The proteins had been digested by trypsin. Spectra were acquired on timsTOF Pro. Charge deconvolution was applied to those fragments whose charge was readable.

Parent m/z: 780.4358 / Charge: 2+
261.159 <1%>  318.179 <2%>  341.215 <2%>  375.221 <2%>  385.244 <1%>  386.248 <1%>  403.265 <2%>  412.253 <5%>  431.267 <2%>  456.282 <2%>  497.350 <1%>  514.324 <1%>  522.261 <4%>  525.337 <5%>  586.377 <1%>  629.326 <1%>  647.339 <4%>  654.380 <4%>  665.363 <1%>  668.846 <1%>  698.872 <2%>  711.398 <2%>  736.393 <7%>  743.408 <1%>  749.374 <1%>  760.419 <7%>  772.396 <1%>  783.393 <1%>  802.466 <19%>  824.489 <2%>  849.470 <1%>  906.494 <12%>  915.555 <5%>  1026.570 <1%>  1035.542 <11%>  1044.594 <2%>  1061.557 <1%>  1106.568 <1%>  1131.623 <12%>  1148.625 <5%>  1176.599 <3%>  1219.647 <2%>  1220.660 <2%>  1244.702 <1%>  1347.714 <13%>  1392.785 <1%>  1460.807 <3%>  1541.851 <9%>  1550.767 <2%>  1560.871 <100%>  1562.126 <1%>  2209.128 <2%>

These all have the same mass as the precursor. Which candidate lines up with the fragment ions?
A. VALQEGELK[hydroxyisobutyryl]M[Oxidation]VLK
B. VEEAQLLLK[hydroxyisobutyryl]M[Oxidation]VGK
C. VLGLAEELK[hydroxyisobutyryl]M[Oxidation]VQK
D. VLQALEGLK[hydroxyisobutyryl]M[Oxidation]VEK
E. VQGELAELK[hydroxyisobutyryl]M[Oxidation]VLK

Choice D (VLQALEGLK[hydroxyisobutyryl]M[Oxidation]VEK). Number of matched b and y ions: 3 for A, 1 for B, 3 for C, 16 for D and 1 for E.

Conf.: high
Peak identities:
  341.215 b3
  375.221 y3
  385.244 int GLK[hydroxyisobutyryl]
  412.253 b4
  522.261 y4
  525.337 b5
  654.380 b6
  665.363 y11-H2O^2
  698.872 b12-NH3^2
  711.398 b7
  736.393 y5
  824.489 b8
  849.470 y6
  906.494 y7
  1035.542 y8
  1148.625 y9
  1219.647 y10
  1220.660 y10 M+1
  1347.714 y11
  1460.807 y12